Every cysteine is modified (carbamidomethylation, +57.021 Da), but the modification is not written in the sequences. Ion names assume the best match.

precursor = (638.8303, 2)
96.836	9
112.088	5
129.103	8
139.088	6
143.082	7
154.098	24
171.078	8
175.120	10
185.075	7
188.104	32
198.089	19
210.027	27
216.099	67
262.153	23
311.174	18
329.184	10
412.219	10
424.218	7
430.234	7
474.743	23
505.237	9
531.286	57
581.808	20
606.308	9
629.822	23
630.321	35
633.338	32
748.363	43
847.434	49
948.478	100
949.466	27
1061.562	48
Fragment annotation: {"175.12": "y_1 +R", "262.15": "y_2 +S", "505.24": "y_4 +NE", "633.34": "y_5 +K", "748.36": "y_6 +D", "847.43": "y_7 +V", "424.22": "y_7++", "948.48": "y_8 +T", "474.74": "y_8++", "1061.56": "y_9 +L", "531.29": "y_9++", "581.81": "y_10++ +T", "216.10": "b_2 +NT", "329.18": "b_3 +L", "430.23": "b_4 +T", "198.09": "b_2-H2O", "311.17": "b_3-H2O", "412.22": "b_4-H2O", "188.10": "a_2", "629.82": "precursor-H2O++", "630.32": "precursor-NH3++", "112.09": "R-NH3 immonium"}
Putative peptide: NTLTVDKNESR
Chance of being right: 99%
Close rivals: none
Modified residues: none
Calculated mass: 1275.6419 Da
Explained intensity: 83%
Bond coverage: 9 of 10
Order taken from the database: N8-E9

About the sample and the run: Peptides were generated by digestion with trypsin. Instrument for these spectra: Q Exactive.